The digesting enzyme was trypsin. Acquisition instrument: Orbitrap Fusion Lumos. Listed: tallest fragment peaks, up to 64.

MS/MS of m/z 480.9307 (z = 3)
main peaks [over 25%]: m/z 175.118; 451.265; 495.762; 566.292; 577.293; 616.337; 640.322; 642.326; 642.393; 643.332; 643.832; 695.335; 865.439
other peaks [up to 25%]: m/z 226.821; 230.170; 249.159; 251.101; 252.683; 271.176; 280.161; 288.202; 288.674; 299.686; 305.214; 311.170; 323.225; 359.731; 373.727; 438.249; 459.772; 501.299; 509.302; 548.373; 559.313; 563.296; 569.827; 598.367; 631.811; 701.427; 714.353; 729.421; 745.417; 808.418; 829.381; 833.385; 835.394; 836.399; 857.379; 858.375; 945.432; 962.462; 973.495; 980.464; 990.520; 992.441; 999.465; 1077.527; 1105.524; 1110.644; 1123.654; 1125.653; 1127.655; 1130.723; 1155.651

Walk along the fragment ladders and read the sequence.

In neutral form, the 3+ precursor at m/z 480.9307 has a mass of 1439.770 Da.

y ions in order from the C-terminus, measured from water plus a proton (19.018):
y1 175.118: +156.100 = R
y2 288.202: +113.084 = L/I
y3 451.265: +163.063 = Y
y4 566.292: +115.027 = D
y5 695.335: +129.043 = E
y6 808.418: +113.083 = L/I
y7 865.439: +57.021 = G
y8 980.464: +115.025 = D
From the last y ion to the intact peptide (MH+): 460.31 = R with the terminal +304.21

The assignment is [TMTpro]-RDGLEDYIR, and calculation gives its mass as 1439.769 Da. Note that the steps do not separate L from I.

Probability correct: 0.99
Peak labels: b_6^2 = 495.76, y_3 = 451.27, y_1 = 175.12, b_7^2 = 577.29, y_4 = 566.29, b_3-NH3 = 616.34, y_7 = 865.44, y_5 = 695.34, y_8 = 980.46, b_6 = 990.52, b_2-NH3 = 559.31, b_2^2 = 288.67, b_5^2 = 438.25, y_2 = 288.20, b_4-NH3 = 729.42, y_6 = 808.42, intact tag = 305.21, y_8-H2O = 962.46, y_2-NH3 = 271.18, b_4^2 = 373.73, b_6-NH3 = 973.50, b_2-NH3^2 = 280.16